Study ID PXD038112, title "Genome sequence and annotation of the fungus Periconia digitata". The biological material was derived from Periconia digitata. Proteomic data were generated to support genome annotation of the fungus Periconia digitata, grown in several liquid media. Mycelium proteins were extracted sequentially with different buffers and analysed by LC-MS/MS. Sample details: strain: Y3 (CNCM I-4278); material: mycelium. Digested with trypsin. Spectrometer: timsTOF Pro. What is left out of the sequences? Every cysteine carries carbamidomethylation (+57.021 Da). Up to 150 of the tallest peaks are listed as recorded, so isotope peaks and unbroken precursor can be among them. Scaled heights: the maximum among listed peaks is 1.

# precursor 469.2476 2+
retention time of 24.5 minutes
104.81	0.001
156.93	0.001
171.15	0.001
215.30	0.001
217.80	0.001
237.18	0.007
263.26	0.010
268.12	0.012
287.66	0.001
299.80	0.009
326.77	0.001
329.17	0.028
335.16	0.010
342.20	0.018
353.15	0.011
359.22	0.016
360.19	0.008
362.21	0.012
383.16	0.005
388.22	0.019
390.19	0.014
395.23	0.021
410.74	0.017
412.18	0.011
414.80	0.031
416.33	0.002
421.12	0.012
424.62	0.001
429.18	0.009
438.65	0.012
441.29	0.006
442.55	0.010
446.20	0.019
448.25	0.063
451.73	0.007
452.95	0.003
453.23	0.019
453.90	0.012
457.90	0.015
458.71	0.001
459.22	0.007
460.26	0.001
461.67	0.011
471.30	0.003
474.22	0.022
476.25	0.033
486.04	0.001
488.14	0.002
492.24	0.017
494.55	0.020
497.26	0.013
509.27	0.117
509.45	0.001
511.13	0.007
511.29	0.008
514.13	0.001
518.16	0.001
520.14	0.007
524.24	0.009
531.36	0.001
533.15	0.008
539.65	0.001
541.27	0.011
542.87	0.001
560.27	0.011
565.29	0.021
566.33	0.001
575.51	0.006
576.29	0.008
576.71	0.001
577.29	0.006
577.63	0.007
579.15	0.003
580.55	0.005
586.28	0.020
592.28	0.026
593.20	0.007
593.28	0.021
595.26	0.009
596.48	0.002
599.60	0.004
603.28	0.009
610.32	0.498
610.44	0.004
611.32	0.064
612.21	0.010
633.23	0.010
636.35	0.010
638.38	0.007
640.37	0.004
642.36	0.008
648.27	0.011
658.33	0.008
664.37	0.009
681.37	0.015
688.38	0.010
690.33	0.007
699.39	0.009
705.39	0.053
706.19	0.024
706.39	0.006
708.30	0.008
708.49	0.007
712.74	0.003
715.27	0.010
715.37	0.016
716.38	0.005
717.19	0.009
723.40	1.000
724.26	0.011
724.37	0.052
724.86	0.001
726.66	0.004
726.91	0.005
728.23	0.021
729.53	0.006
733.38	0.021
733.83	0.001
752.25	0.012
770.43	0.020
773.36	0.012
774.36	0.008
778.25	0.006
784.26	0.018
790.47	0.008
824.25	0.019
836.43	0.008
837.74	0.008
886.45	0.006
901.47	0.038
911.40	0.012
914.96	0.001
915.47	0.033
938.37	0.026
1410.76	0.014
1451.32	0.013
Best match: DVITNFTK
Confidence: 99%
Mods: none; Molecular formula: C42H68N10O14; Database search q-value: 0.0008; Source protein: ATP synthase subunit alpha (PDIGIT_LOCUS2153, A0A9W4U388); Species: Periconia digitata; Measured neutral mass: 936.481 Da
Assigned peaks:
y3: 395.23
internal-ITNF: 476.25
y4-NH3: 492.24
y4: 509.27
y5: 610.32
y5+i: 611.32
b6: 690.33
y6-H2O: 705.39
y6: 723.40